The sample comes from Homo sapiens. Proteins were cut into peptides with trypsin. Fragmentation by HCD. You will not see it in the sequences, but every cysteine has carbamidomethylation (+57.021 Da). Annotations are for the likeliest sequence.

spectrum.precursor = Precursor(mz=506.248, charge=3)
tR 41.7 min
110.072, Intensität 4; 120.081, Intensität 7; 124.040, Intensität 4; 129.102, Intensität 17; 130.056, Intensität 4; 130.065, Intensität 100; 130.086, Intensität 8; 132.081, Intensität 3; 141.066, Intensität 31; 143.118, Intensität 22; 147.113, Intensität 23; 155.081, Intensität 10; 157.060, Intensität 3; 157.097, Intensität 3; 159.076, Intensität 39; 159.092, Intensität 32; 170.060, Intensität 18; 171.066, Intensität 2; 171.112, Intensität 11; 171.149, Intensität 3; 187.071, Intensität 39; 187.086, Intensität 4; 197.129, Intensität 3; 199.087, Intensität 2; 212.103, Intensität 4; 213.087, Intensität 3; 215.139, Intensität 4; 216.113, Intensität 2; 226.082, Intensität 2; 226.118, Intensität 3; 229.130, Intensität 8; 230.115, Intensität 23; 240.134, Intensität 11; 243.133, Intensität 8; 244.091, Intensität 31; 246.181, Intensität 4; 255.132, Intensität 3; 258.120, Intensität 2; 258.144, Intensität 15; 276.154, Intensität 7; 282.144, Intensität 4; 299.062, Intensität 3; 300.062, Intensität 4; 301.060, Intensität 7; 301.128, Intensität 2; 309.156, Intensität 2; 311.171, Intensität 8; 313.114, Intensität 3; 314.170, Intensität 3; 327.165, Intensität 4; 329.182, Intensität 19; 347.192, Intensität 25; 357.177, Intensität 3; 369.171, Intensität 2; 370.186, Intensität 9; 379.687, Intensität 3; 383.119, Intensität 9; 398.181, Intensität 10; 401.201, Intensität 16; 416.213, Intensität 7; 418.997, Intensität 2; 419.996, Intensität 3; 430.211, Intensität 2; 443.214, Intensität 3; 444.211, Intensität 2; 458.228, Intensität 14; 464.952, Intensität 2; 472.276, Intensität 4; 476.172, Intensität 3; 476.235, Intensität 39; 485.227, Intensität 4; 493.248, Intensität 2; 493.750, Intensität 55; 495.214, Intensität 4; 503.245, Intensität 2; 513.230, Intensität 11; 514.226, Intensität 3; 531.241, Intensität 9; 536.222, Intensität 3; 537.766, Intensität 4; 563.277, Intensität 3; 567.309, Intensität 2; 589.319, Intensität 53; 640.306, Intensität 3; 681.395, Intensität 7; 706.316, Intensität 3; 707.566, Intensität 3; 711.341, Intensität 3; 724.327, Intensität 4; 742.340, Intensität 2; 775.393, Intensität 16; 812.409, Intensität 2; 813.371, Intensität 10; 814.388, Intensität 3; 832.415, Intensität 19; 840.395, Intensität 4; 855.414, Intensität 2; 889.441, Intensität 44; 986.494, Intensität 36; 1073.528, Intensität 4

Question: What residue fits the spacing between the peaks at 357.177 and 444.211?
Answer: The separation is 87.034, consistent with serine (S) at residue mass 87.032.

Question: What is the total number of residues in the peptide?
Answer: Its length is 15 residues.

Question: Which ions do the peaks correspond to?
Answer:
147.11  y1 +K
276.15  y2 +E
347.19  y3 +A
476.24  y4 +E
589.32  y5 +L
775.39  y6 +W
832.42  y7 +G
889.44  y8 +G
986.49  y9 +P
493.75  y9²⁺
1073.53  y10 +S
187.07  b2 +GE
244.09  b3 +G
357.18  b4 +L
444.21  b5 +S
531.24  b6 +S
742.34  b9 +PGG
129.10  y1-H2O
130.09  y1-NH3
258.14  y2-H2O
329.18  y3-H2O
458.23  y4-H2O
379.69  y6-NH3²⁺
226.08  b3-H2O
513.23  b6-H2O
724.33  b9-H2O
159.08  a2
416.21  a5
503.25  a6
143.12  int GL-CO
155.08  int PG
171.11  int GL
212.10  int PGG
215.14  int LE-CO
243.13  int LE
301.13  int GGW
314.17  int LEA
398.18  int PGGW
443.21  int LEAE
640.31  int PGGWLE
159.09  Imm-W

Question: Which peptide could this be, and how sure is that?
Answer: GEGLSSPGGWLEAEK, very strong, 99%

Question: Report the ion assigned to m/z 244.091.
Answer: Peak at m/z 244.091, assigned b3: the first 3 residues (GEG), charge 1+.

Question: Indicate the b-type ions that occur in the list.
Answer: b2, b3, b4, b5, b6 and b9.

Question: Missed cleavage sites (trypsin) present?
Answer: No site was missed.

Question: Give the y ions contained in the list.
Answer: y1, y2, y3, y4, y5, y6, y7, y8, y9 and y10.